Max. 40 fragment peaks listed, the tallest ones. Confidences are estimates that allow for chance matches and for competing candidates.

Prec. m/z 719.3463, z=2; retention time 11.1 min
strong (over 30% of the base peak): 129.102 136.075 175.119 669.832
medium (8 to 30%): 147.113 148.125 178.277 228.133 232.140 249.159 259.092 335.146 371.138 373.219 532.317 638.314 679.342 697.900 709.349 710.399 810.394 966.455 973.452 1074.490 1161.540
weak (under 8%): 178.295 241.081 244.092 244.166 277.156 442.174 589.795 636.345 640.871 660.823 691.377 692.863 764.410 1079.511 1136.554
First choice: YLSTYTATSSTSR
Estimated probability: 99%
Intensity explained: 35%; Protein: Myb-related protein A (Mybl1, P51960); Protein's organism: Mus musculus; Stretches of unproven order: Y1-L2, T8-S12
Peak identities: immonium Y at 136.075, y1 at 175.119, a2 at 249.159, b2 at 277.156, y6 at 638.314, y7 at 709.349, y8 at 810.394, y9 at 973.452, y10 at 1074.490, y11 at 1161.540

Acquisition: Sampled organism(s): Mus musculus. Sample details: material: chromatoid body from testis; genotype: control (Smg6 floxed, Ngn3-Cre negative); extract: DDX4 immunoprecipitation (chromatoid body isolation). For digestion, trypsin was used. Run on LTQ Orbitrap Elite, fragmented with HCD.